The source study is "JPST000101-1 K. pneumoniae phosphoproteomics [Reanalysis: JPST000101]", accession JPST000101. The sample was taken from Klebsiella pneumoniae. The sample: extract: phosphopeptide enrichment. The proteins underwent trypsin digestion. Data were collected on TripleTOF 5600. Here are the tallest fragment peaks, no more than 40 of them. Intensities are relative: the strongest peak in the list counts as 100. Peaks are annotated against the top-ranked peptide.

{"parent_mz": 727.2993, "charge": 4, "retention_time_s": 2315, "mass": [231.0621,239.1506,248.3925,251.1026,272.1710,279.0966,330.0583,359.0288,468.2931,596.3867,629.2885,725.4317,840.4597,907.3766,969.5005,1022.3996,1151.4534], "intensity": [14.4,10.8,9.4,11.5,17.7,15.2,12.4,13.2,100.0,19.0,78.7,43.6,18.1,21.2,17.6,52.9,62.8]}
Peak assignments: y2 (272.1710) | y4 (468.2931) | y5 (596.3867) | y6 (725.4317) | y7 (840.4597) | y8 (969.5005) | b5 (629.2885) | b7 (907.3766) | b8 (1022.3996) | b9 (1151.4534) | b2-NH3 (239.1506) | int DD (231.0621) | int DY-CO (251.1026) | int DY (279.0966)
Sequence: VREEDYDDEYDDDDYEDEKPVPR
Reliability: probable
PTMs: none
Formula: C122H172N30O53
Calculated mass: 2905.1686 Da
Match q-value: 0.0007
Order not fixed by the main ion series: V1-D5, Y6-D7, Y10-Y15, P20-V21, P22-R23